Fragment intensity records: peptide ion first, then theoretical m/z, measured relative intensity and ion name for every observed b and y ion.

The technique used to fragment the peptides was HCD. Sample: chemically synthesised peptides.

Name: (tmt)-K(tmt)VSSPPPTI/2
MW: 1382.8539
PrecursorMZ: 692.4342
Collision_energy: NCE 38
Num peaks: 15
233.150 4 y2
330.202 18 y3
427.255 82 y4
430.784 100 b4++
479.310 35 b5++
524.308 49 y5
527.837 15 b6++
576.363 4 b7++
587.428 16 b1
611.340 1 y6
626.887 17 b8++
686.497 9 b2
773.529 16 b3
860.561 40 b4
957.613 2 b5

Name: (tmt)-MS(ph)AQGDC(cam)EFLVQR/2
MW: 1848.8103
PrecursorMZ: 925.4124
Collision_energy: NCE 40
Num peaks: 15
175.119 100 y1
303.178 26 y2
361.211 58 b1
402.246 26 y3
515.330 19 y4
528.209 4 b2
662.398 35 y5
727.305 5 b4
791.441 8 y6
899.353 9 b6
951.472 69 y7
1066.499 8 y8
1123.520 14 y9
1251.579 7 y10
1322.616 15 y11

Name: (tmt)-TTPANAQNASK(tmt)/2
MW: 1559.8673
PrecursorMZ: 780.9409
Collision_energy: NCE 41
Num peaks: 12
331.218 81 b1
376.276 53 y1
432.266 100 b2
463.308 42 y2
534.345 46 y3
648.388 56 y4
714.398 39 b5
847.484 19 y6
913.494 15 b7
961.526 13 y7
1027.537 20 b8
1129.616 57 y9

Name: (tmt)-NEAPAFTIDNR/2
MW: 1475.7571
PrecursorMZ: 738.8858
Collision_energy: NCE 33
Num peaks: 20
175.119 11 y1
289.162 100 y2
344.213 11 b1
404.189 3 y3
473.256 35 b2
517.273 2 y4
544.293 36 b3
618.321 2 y5
641.346 2 b4
712.383 13 b5
765.389 2 y6
836.426 1 y7
859.451 11 b6
933.479 21 y8
960.499 8 b7
1004.516 14 y9
1073.583 3 b8
1133.559 5 y10
1188.610 25 b9
1302.653 5 b10

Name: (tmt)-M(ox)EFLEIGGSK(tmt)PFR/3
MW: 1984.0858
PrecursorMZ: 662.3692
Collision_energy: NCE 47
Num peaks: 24
175.119 100 y1
322.187 5 y2
377.206 9 b1
388.753 9 y4++
419.240 60 y3
432.269 3 y5++
460.779 6 y6++
489.290 14 y7++
506.248 24 b2
545.832 35 y8++
610.353 5 y9++
653.317 15 b3
666.896 10 y10++
740.430 7 y11++
766.401 5 b4
776.498 7 y4
804.951 4 y12++
832.460 18 b11++
920.552 8 y6
977.573 41 y7
1090.657 19 y8
1219.700 11 y9
1332.784 6 y10
1608.895 6 y12

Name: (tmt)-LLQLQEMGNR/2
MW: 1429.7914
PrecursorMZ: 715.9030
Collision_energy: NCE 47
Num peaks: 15
175.119 58 y1
289.162 7 y2
343.254 100 b1
346.183 8 y3
456.338 62 b2
477.224 25 y4
584.397 85 b3
606.266 5 y5
697.481 21 b4
734.325 5 y6
825.540 8 b5
847.409 5 y7
954.582 3 b6
975.468 2 y8
1088.552 4 y9

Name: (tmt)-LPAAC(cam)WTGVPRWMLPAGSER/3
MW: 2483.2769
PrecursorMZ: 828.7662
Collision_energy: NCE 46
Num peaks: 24
175.119 93 y1
304.162 8 y2
343.254 100 b1
391.194 4 y3
440.307 7 b2
448.215 9 y4
511.344 30 b3
519.252 6 y5
582.381 35 b4
616.305 44 y6
650.335 7 y11++
719.895 2 b11++
728.380 3 y13++
729.389 14 y7
742.412 28 b5
778.904 2 y14++
860.429 16 y8
878.455 3 b13++
928.491 4 b6
1046.509 17 y9
1071.522 4 y19++
1086.560 6 b8
1299.663 2 y11
1455.753 2 y13

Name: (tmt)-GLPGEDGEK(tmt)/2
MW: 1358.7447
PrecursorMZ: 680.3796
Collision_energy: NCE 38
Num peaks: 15
287.192 66 b1
376.276 53 y1
400.276 100 b2
480.745 14 y7++
505.318 5 y2
537.287 3 y8++
554.350 5 b4
562.340 78 y3
677.367 14 y4
683.393 10 b5
798.419 33 b6
863.431 10 y6
960.484 76 y7
984.484 5 b8
1073.568 6 y8